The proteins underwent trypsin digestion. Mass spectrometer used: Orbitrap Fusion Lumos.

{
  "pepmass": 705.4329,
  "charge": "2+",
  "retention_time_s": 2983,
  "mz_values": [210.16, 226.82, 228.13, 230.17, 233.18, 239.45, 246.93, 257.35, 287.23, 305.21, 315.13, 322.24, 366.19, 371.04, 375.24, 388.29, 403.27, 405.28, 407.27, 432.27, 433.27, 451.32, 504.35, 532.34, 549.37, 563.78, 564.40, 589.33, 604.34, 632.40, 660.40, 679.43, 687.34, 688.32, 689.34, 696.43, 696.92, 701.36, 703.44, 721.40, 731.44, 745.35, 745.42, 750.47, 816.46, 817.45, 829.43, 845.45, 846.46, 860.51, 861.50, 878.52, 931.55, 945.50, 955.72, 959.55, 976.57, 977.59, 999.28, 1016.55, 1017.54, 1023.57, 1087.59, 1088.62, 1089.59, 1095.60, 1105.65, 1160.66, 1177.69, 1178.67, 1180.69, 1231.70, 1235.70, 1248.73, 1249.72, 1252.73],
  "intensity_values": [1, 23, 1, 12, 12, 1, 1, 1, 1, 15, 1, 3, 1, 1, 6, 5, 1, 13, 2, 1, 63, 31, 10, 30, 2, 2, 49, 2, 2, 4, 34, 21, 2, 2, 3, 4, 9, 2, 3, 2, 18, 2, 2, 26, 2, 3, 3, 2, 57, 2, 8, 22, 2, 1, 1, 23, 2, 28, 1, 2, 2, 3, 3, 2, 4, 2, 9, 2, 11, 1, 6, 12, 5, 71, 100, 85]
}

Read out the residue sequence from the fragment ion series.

Precursor m/z 705.4329 at 2+ works out to 1408.851 Da neutral mass.

The y ions, taken from the C-terminus, build up from water plus a proton (19.018):
y1 451.32: +432.30 = K(+304.21)
y2 564.40: +113.08 = L/I
y3 679.43: +115.03 = D
y4 750.47: +71.04 = A
y5 878.52: +128.05 = Q
y6 977.59: +99.07 = V
Remainder from the last y ion to MH+: 432.27 = Q with the terminal +304.21

The b ladder begins at 1.007 (a proton) and is read from the N-terminus:
b1 433.27: +432.26 = Q with the terminal +304.21
b2 532.34: +99.07 = V
b3 660.40: +128.06 = Q
b4 731.44: +71.04 = A
b5 846.46: +115.02 = D
b6 959.55: +113.09 = L/I
Remainder from the last b ion to MH+ minus water: 432.30 = K(+304.21)

Match: [TMTpro]-QVQADLK[TMTpro], calculated mass 1408.854 Da. These steps cannot tell L from I.

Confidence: 99%
Peak annotations: 433.27 -> b1, 846.46 -> b5, 564.40 -> y2, 660.40 -> b3, 451.32 -> y1, 532.34 -> b2, 977.59 -> y6, 750.47 -> y4, 959.55 -> b6, 878.52 -> y5, 679.43 -> y3, 731.44 -> b4, 305.21 -> intact tag, 405.28 -> a1, 504.35 -> a2, 696.92 -> parent-NH3^2, 861.50 -> y5-NH3, 632.40 -> a3, 696.43 -> parent-H2O^2, 829.43 -> b5-NH3, 703.44 -> a4, 860.51 -> y5-H2O, 931.55 -> a6, 228.13 -> int. VQ, 315.13 -> int. QAD